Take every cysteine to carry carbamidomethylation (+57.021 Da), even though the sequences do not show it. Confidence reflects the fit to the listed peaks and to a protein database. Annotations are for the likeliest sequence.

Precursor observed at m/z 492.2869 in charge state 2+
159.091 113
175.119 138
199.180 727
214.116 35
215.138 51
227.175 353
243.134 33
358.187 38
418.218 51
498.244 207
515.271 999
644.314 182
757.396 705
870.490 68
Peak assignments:
159.091 immonium W
175.119 y(1)
199.180 a(2)
215.138 internal-LE-CO
227.175 b(2)
243.134 internal-LE
418.218 y(3)
498.244 y(4)-NH3
515.271 y(4)
644.314 y(5)
757.396 y(6)
ID: IILEPGWR (firm, 99%)
Elemental formula: C47H74N12O11
Calculated monoisotopic mass: 982.5600 Da
Observed mass: 982.559 Da
Residues whose order the peaks leave open: G6-W7

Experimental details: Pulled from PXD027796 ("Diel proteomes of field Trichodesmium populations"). Sample details: organism: Trichodesmium; material: colonies of mixed morphology; setting: open ocean surface, subtropical Atlantic; extract: SDS protein extract, tryptic digest. Protease for the digest: trypsin. MS used: Q Exactive HF.